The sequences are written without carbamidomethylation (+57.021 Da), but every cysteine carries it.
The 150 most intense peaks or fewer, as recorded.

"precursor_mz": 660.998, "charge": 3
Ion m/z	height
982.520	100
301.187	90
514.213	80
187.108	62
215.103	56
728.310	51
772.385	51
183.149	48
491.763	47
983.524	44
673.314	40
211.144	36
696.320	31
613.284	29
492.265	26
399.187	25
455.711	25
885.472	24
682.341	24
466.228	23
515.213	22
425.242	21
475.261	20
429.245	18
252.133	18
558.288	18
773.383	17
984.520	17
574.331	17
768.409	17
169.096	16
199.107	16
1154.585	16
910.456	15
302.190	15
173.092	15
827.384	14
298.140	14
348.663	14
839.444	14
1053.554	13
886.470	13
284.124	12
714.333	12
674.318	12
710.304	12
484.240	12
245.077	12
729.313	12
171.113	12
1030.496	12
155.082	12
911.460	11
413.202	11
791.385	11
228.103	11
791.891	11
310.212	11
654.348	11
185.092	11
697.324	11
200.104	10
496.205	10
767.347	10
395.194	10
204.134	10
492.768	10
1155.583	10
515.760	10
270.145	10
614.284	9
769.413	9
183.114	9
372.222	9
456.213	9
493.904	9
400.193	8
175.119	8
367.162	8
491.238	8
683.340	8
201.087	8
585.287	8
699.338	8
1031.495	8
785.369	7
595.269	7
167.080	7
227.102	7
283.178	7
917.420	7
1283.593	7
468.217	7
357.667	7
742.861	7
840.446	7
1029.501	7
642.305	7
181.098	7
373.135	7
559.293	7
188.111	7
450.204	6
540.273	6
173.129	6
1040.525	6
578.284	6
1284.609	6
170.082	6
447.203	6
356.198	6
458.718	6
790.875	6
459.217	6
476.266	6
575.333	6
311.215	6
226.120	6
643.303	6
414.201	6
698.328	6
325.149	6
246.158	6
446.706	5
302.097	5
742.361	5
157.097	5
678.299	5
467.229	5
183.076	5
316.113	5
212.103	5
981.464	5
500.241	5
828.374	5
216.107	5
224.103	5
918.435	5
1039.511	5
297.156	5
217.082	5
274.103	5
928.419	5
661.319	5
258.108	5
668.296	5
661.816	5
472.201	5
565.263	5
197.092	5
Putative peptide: [+26.0157]-STPTAEDVTAPLVDEGAPGK, 90%
PTMs: an acetaldehyde adduct on the N-terminus; Calculated monoisotopic mass: 1979.9688 Da; Matched intensity: 65%; Backbone bonds with an ion: 16 of 19; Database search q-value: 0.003
Fragment ions: 204.134 y2, 301.187 y3, 372.222 y4, 429.245 y5, 558.288 y6, 673.314 y7, 772.385 y8, 885.472 y9, 982.520 y10, 491.763 y10++, 1053.554 y11, 215.103 b2, 413.202 b4, 484.240 b5, 613.284 b6, 728.310 b7, 827.384 b8, 928.419 b9, 283.178 y3-H2O, 540.273 y6-H2O, 197.092 b2-H2O, 395.194 b4-H2O, 466.228 b5-H2O, 595.269 b6-H2O, 710.304 b7-H2O, 187.108 a2, 585.287 a6, 155.082 int. PG, 169.096 int. AP, 171.113 int. TP-CO, 173.092 int. TA, 181.098 int. TP-H2O, 183.076 int. AE-H2O, 183.149 int. PL-CO, 199.107 int. TP, 201.087 int. AE, 211.144 int. PL, 217.082 int. ED-CO, 226.120 int. GAP, 245.077 int. ED, 252.133 int. PTA-H2O, 258.108 int. EGA, 270.145 int. PTA, 302.097 int. DEG, 310.212 int. PLV, 316.113 int. AED, 373.135 int. DEGA, 399.187 int. PTAE, 425.242 int. PLVD, 514.213 int. PTAED, 188.111 a2 13C, 216.107 b2 13C, 302.190 y3 13C, 400.193 int. PTAE 13C, 467.229 b5-H2O 13C, 492.265 y10++ 13C, 492.768 y10++ 13C2, 515.213 int. PTAED 13C, 559.293 y6 13C, 614.284 b6 13C, 674.318 y7 13C, 729.313 b7 13C, 773.383 y8 13C, 886.470 y9 13C, 983.524 y10 13C, 984.520 y10 13C2

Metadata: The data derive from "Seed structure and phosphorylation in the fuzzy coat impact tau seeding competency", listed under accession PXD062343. Sampled organism(s): Homo sapiens. The sample: treatment: GSK3 beta kinase. For digestion, trypsin was used. Instrument: Orbitrap Exploris 480, HCD.